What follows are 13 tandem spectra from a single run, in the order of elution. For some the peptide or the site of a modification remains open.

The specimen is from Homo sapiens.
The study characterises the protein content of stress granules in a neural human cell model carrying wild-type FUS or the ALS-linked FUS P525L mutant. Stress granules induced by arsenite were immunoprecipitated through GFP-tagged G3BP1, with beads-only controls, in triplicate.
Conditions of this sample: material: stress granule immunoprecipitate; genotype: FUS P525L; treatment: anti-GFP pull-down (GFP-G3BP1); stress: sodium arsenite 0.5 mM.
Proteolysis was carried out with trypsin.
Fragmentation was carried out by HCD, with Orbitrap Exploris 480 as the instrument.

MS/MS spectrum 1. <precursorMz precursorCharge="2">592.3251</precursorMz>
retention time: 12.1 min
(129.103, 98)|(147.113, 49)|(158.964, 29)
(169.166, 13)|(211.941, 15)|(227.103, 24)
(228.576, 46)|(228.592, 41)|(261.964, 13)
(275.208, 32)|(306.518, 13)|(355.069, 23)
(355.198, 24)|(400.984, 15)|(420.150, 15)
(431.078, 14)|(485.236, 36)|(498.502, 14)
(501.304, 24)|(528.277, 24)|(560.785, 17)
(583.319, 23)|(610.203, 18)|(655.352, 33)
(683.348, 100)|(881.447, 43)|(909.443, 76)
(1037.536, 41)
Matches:
- SRSPSPAPEKK	highly likely
Monoisotopic mass: 1182.6357 Da | Error: -0.0 ppm | Explained intensity: 59% | Cleavages seen: 3 of 10 | Measured neutral mass: 1182.636 Da
Assignments:
- 147.113: y1
- 275.208: y2
- 501.304: y4
- 683.348: b7
- 909.443: b9
- 1037.536: b10
- 129.103: y1-H2O
- 655.352: a7
- 881.447: a9
- 583.319: precursor-H2O 2+
- 355.198: internal-PEK

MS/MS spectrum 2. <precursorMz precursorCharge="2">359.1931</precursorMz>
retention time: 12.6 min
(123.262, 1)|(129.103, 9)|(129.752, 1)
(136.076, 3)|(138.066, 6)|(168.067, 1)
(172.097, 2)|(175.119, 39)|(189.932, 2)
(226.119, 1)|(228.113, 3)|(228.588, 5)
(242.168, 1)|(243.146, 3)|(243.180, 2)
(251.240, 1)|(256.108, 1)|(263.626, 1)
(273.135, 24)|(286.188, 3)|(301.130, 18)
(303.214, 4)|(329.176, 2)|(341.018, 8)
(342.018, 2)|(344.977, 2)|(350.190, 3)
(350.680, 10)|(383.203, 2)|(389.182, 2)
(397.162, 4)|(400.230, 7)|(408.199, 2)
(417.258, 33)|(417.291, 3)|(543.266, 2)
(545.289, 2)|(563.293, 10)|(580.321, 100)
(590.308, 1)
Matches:
- HGPPGPR	less likely
Measured neutral mass: 716.372 Da
Assignments:
- 175.119: y1
- 580.321: y6
- 543.266: b6
- 563.293: y6-NH3
- 350.190: precursor-H2O 2+
- 350.680: precursor-NH3 2+

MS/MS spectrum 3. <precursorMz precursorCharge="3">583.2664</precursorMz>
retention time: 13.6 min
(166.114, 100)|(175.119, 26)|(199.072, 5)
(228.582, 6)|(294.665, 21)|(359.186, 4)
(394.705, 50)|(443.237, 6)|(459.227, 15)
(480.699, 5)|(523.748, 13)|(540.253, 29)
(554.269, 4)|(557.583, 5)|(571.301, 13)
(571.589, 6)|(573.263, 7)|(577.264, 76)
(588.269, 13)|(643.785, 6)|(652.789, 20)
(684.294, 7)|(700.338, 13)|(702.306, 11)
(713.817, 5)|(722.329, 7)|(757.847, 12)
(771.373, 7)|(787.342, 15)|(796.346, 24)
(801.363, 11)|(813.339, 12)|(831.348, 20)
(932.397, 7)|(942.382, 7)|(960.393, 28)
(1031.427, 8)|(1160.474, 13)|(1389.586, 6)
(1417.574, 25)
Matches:
- ESAREEEEAEQERR	almost certain
Monoisotopic mass: 1746.7769 Da | Error: +0.3 ppm | Explained intensity: 93% | Cleavages seen: 10 of 13 | Measured neutral mass: 1746.777 Da
Assignments:
- 175.119: y1
- 166.114: y2 2+
- 294.665: y4 2+
- 359.186: y5 2+
- 394.705: y6 2+
- 459.227: y7 2+
- 523.748: y8 2+
- 588.269: y9 2+
- 652.789: y10 2+
- 540.253: y13 3+
- 573.263: b5
- 702.306: b6
- 831.348: b7
- 960.393: b8
- 480.699: b8 2+
- 1031.427: b9
- 1160.474: b10
- 1417.574: b12
- 787.342: b13 2+
- 443.237: y3-NH3
- 571.301: y4-NH3
- 700.338: y5-NH3
- 771.373: y6-NH3
- 643.785: y10-H2O 2+
- 722.329: y11-NH3 2+
- 757.847: y12-NH3 2+
- 801.363: y13-NH3 2+
- 199.072: b2-H2O
- 684.294: b6-H2O
- 813.339: b7-H2O
- 942.382: b8-H2O
- 932.397: a8
- 1389.586: a12
- 577.264: precursor-H2O 3+

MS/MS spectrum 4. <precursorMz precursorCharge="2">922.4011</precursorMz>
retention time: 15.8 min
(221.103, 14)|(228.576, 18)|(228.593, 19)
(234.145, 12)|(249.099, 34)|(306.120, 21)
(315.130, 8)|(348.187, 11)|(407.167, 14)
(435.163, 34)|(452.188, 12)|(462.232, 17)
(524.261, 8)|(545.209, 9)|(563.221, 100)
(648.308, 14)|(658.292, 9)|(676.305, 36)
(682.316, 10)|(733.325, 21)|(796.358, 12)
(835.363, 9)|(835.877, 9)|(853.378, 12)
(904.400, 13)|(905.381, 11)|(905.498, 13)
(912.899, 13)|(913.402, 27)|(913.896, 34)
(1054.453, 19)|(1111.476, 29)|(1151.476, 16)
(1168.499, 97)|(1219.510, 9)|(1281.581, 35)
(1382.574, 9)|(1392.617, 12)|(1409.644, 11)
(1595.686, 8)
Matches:
- [Gln->pyro-Glu]-QHGEQLGGGGSGGGGYNNSK	almost certain
Monoisotopic mass: 1842.7881 Da | Error: -0.3 ppm | Explained intensity: 86% | Cleavages seen: 14 of 19 | Measured neutral mass: 1842.788 Da
Assignments:
- 234.145: y2
- 348.187: y3
- 462.232: y4
- 682.316: y6
- 796.358: y8
- 853.378: y9
- 1054.453: y12
- 1111.476: y13
- 1168.499: y14
- 1281.581: y15
- 1409.644: y16
- 249.099: b2
- 306.120: b3
- 435.163: b4
- 563.221: b5
- 676.305: b6
- 733.325: b7
- 1219.510: b15
- 1382.574: b16
- 835.363: y9-H2O
- 1151.476: y14-NH3
- 1392.617: y16-NH3
- 545.209: b5-H2O
- 658.292: b6-H2O
- 221.103: a2
- 407.167: a4
- 648.308: a6
- 913.402: precursor-H2O 2+
- 913.896: precursor-NH3 2+
- 315.130: internal-GEQ
- 452.188: internal-HGEQ

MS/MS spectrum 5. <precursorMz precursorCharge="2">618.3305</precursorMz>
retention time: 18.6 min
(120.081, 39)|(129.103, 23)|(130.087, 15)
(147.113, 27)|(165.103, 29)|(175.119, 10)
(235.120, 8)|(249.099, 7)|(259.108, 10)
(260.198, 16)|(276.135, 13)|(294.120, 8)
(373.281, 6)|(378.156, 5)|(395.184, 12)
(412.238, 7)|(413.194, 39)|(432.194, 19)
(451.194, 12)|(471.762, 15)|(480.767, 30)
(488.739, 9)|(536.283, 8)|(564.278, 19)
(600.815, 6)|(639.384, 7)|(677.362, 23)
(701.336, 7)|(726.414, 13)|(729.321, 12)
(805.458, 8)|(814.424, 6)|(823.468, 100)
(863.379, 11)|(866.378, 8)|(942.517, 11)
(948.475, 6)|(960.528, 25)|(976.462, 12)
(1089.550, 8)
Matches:
- FQHPSHELLK	almost certain
Monoisotopic mass: 1234.6459 Da | Error: +0.5 ppm | Explained intensity: 85% | Cleavages seen: 7 of 9 | Measured neutral mass: 1234.646 Da
Assignments:
- 147.113: y1
- 260.198: y2
- 373.281: y3
- 639.384: y5
- 726.414: y6
- 823.468: y7
- 412.238: y7 2+
- 960.528: y8
- 480.767: y8 2+
- 276.135: b2
- 413.194: b3
- 863.379: b7
- 432.194: b7 2+
- 976.462: b8
- 488.739: b8 2+
- 1089.550: b9
- 129.103: y1-H2O
- 130.087: y1-NH3
- 805.458: y7-H2O
- 942.517: y8-H2O
- 471.762: y8-H2O 2+
- 536.283: y9-NH3 2+
- 259.108: b2-NH3
- 395.184: b3-H2O
- 948.475: a8
- 235.120: internal-HP
- 451.194: internal-PSHE
- 564.278: internal-PSHEL
- 677.362: internal-PSHELL
- 120.081: imm(F)

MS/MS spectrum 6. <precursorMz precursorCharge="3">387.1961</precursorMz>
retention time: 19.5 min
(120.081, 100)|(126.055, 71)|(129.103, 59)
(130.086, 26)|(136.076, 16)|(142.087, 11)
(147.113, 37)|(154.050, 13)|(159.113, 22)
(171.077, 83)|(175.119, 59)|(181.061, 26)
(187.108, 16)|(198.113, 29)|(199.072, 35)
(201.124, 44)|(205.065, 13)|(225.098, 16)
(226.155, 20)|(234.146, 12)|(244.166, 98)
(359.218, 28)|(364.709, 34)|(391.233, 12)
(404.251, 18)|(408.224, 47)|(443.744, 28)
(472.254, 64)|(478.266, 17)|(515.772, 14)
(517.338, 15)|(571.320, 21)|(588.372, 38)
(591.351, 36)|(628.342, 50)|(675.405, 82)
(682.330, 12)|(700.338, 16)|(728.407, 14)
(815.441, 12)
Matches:
- ESGASHLSFPK	almost certain
Monoisotopic mass: 1158.5669 Da | Error: -0.4 ppm | Explained intensity: 52% | Cleavages seen: 10 of 10 | Measured neutral mass: 1158.566 Da
Assignments:
- 147.113: y1
- 244.166: y2
- 391.233: y3
- 478.266: y4
- 591.351: y5
- 728.407: y6
- 364.709: y6 2+
- 815.441: y7
- 408.224: y7 2+
- 443.744: y8 2+
- 472.254: y9 2+
- 515.772: y10 2+
- 129.103: y1-H2O
- 130.086: y1-NH3
- 226.155: y2-H2O
- 199.072: b2-H2O
- 201.124: internal-LS
- 225.098: internal-SH
- 120.081: imm(F)

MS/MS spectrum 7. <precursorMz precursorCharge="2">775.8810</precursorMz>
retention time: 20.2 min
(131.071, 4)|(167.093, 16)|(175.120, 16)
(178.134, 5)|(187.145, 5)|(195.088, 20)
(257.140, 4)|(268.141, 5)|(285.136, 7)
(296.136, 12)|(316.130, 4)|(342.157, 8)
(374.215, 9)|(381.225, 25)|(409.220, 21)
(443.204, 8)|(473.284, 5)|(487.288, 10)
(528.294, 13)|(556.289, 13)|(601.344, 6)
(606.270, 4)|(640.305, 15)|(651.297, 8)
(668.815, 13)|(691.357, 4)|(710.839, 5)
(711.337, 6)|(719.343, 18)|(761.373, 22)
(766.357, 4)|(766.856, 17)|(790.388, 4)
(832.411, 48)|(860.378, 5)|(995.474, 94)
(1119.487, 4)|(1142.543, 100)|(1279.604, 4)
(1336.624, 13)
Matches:
- ITGHFYAC[Carbamidomethyl]QVAQR	almost certain
Monoisotopic mass: 1549.7460 Da | Error: +0.9 ppm | Explained intensity: 83% | Cleavages seen: 10 of 12 | Measured neutral mass: 1549.747 Da
Assignments:
- 175.120: y1
- 374.215: y3
- 473.284: y4
- 601.344: y5
- 761.373: y6
- 832.411: y7
- 995.474: y8
- 1142.543: y9
- 1279.604: y10
- 640.305: y10 2+
- 1336.624: y11
- 668.815: y11 2+
- 409.220: b4
- 556.289: b5
- 790.388: b7
- 187.145: a2
- 381.225: a4
- 528.294: a5
- 167.093: internal-GH-CO
- 195.088: internal-GH
- 257.140: internal-HF-CO
- 285.136: internal-HF
- 296.136: internal-TGH
- 342.157: internal-GHF
- 443.204: internal-TGHF

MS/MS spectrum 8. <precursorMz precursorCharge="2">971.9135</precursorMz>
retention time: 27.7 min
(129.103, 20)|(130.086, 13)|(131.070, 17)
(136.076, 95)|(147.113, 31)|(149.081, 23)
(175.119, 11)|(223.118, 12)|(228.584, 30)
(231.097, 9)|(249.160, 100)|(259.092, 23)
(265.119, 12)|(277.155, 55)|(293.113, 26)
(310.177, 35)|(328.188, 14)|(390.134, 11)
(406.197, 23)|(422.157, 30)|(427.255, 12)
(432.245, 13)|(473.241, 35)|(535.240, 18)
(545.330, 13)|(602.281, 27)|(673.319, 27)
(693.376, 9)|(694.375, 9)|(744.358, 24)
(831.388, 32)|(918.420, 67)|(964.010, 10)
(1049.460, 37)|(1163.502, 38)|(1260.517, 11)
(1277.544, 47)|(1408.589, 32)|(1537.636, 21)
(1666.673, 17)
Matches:
- IYEEMNNMSSAAEYYK	almost certain
Monoisotopic mass: 1941.8125 Da | Error: -0.0 ppm | Explained intensity: 84% | Cleavages seen: 14 of 15 | Measured neutral mass: 1941.812 Da
Assignments:
- 147.113: y1
- 310.177: y2
- 473.241: y3
- 602.281: y4
- 673.319: y5
- 744.358: y6
- 831.388: y7
- 918.420: y8
- 1049.460: y9
- 1163.502: y10
- 1277.544: y11
- 1408.589: y12
- 1537.636: y13
- 1666.673: y14
- 277.155: b2
- 406.197: b3
- 535.240: b4
- 129.103: y1-H2O
- 130.086: y1-NH3
- 1260.517: y11-NH3
- 249.160: a2
- 231.097: internal-EE-CO
- 259.092: internal-EE
- 265.119: internal-YE-CO
- 293.113: internal-YE
- 390.134: internal-EEM
- 422.157: internal-YEE
- 136.076: imm(Y)

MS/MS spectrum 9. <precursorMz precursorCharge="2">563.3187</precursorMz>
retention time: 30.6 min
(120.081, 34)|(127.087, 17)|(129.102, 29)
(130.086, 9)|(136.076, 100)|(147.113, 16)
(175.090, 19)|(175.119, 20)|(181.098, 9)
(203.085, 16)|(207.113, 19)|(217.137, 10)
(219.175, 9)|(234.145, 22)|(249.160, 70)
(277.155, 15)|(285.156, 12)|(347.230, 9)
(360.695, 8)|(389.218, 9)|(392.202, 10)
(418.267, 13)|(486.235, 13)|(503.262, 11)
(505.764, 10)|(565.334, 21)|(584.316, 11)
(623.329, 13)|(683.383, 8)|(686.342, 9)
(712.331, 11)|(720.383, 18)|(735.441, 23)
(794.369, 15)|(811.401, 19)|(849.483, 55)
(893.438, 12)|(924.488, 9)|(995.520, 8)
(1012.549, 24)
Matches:
- IYNGLFAISK	almost certain
Monoisotopic mass: 1124.6230 Da | Error: -0.1 ppm | Explained intensity: 61% | Cleavages seen: 8 of 9 | Measured neutral mass: 1124.623 Da
Assignments:
- 147.113: y1
- 234.145: y2
- 347.230: y3
- 418.267: y4
- 565.334: y5
- 735.441: y7
- 849.483: y8
- 1012.549: y9
- 277.155: b2
- 129.102: y1-H2O
- 130.086: y1-NH3
- 995.520: y9-NH3
- 249.160: a2
- 285.156: internal-NGL
- 389.218: internal-GLFA
- 120.081: imm(F)
- 136.076: imm(Y)

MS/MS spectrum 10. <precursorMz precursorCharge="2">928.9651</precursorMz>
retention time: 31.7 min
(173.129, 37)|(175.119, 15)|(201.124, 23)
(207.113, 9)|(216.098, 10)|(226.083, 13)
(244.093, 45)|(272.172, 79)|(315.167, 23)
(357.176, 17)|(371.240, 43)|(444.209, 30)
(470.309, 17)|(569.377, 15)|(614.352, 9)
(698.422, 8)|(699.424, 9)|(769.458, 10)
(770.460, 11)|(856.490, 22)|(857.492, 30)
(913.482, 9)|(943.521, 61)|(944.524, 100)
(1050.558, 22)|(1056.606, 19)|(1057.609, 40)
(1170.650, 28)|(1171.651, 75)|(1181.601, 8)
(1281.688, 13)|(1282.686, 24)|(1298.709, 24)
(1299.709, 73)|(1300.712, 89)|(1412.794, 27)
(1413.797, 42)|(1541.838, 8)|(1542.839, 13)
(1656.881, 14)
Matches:
- SFLDNVMPHTTPELQK	about even
Measured neutral mass: 1855.916 Da
Assignments:
- 614.352: y5
- 1050.558: y9
- 1181.601: y10
- 207.113: a2
Likely co-fragmented peptide: TVNELQNLSSAEVVVPR (2+, m/z 928.00): y1 175.119, b2 201.124, y2 272.172, b3 315.167, y3 371.240, b4 444.209, y4 470.309, y5 569.377, y6 698.422, y7 769.458, y8 856.490, y9 943.521, y10 1056.606, y11 1170.650, y12 1298.709

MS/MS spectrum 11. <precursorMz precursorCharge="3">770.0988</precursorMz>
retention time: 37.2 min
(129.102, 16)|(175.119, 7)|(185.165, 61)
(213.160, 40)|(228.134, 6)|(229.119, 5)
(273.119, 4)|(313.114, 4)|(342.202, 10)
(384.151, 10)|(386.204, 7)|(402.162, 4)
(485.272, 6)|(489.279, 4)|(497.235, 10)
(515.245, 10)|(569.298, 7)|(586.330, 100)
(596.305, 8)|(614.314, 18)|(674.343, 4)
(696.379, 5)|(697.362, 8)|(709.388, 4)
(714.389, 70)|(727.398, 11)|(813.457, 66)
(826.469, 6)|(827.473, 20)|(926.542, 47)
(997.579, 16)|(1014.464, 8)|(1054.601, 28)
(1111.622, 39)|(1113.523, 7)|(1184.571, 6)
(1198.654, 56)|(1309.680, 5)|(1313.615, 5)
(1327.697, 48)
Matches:
- RVWTMPPMAVALKPVLQQSR	about even
Measured neutral mass: 2307.275 Da
Assignments:
- 175.119: y1
- 827.473: y7
- 674.343: b5
- 386.204: b6 2+
- 614.314: y5-NH3

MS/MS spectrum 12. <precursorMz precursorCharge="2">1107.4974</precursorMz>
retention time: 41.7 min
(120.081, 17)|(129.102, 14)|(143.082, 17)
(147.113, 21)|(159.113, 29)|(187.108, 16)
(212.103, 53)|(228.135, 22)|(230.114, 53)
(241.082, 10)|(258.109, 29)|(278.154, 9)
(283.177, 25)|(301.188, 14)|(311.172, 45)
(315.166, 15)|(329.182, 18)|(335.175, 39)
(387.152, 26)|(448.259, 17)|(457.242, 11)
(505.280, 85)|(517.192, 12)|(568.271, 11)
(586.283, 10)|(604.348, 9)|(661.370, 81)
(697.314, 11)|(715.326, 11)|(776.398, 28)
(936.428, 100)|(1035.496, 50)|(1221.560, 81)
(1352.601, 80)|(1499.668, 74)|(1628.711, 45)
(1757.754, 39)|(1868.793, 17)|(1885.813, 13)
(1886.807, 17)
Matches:
- AASVQEEFMDAVC[Carbamidomethyl]DGVGLGMK	almost certain
Monoisotopic mass: 2212.9803 Da | Error: -0.0 ppm | Explained intensity: 96% | Cleavages seen: 18 of 20 | Measured neutral mass: 2212.980 Da
Assignments:
- 147.113: y1
- 278.154: y2
- 335.175: y3
- 448.259: y4
- 505.280: y5
- 604.348: y6
- 661.370: y7
- 776.398: y8
- 936.428: y9
- 1035.496: y10
- 1221.560: y12
- 1352.601: y13
- 1499.668: y14
- 1628.711: y15
- 1757.754: y16
- 1885.813: y17
- 143.082: b2
- 230.114: b3
- 329.182: b4
- 457.242: b5
- 586.283: b6
- 715.326: b7
- 129.102: y1-H2O
- 1868.793: y17-NH3
- 212.103: b3-H2O
- 311.172: b4-H2O
- 568.271: b6-H2O
- 697.314: b7-H2O
- 301.188: a4
- 159.113: internal-SV-CO
- 187.108: internal-SV
- 228.135: internal-VQ
- 258.109: internal-QE
- 315.166: internal-SVQ
- 387.152: internal-QEE
- 120.081: imm(F)
- 1886.807: y17 13C

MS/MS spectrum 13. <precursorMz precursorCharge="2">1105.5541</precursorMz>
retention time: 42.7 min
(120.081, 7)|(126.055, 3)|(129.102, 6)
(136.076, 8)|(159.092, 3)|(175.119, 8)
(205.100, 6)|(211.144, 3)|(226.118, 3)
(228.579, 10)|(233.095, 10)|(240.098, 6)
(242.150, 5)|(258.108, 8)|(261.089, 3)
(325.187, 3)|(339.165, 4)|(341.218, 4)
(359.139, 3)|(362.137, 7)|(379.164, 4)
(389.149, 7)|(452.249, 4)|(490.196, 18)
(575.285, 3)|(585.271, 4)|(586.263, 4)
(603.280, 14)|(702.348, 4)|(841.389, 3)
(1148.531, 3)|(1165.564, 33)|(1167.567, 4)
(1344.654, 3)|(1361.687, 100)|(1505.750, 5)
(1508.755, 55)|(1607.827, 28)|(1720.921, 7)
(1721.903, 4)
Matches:
- TMEQIVFPVPNIC[Carbamidomethyl]EYLTR	almost certain
Monoisotopic mass: 2209.0911 Da | Error: +1.1 ppm | Explained intensity: 85% | Cleavages seen: 9 of 17 | Measured neutral mass: 2209.094 Da
Assignments:
- 175.119: y1
- 841.389: y6
- 1165.564: y9
- 1361.687: y11
- 1508.755: y12
- 1607.827: y13
- 1720.921: y14
- 233.095: b2
- 362.137: b3
- 490.196: b4
- 603.280: b5
- 702.348: b6
- 1148.531: y9-NH3
- 1344.654: y11-NH3
- 585.271: b5-H2O
- 205.100: a2
- 575.285: a5
- 240.098: internal-EQ-H2O
- 242.150: internal-QI
- 258.108: internal-EQ
- 261.089: internal-ME
- 325.187: internal-PNI
- 341.218: internal-QIV
- 389.149: internal-MEQ
- 120.081: imm(F)
- 136.076: imm(Y)